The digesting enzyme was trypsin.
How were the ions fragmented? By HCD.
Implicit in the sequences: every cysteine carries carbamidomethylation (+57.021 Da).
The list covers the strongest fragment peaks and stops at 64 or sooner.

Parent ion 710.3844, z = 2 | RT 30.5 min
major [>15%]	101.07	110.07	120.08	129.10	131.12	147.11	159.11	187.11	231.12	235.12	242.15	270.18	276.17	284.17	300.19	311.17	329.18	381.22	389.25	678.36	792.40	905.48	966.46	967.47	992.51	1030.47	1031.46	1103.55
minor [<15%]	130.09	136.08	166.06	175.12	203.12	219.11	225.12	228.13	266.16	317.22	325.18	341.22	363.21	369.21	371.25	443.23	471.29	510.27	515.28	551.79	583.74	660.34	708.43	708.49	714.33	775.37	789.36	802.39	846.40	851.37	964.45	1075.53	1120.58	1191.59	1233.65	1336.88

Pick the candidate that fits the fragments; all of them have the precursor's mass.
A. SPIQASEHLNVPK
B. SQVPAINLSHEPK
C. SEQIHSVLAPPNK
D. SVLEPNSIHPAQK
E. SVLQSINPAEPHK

Answer: E (SVLQSINPAEPHK).

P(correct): 0.99
Identified fragments:
147.11 → y1 +K
284.17 → y2 +H
381.22 → y3 +P
510.27 → y4 +E
678.36 → y6 +PA
792.40 → y7 +N
905.48 → y8 +I
992.51 → y9 +S
1120.58 → y10 +Q
1233.65 → y11 +L
187.11 → b2 +SV
300.19 → b3 +L
515.28 → b5 +QS
129.10 → y1-H2O
130.09 → y1-NH3
266.16 → y2-H2O
363.21 → y3-H2O
660.34 → y6-H2O
775.37 → y7-NH3
1103.55 → y10-NH3
551.79 → y10-H2O^2
159.11 → a2
228.13 → IN internal
235.12 → PH internal
242.15 → LQ internal
311.17 → LQS-H2O internal
325.18 → INP internal
329.18 → LQS internal
341.22 → VLQ internal
443.23 → QSIN internal
101.07 → Q immonium
110.07 → H immonium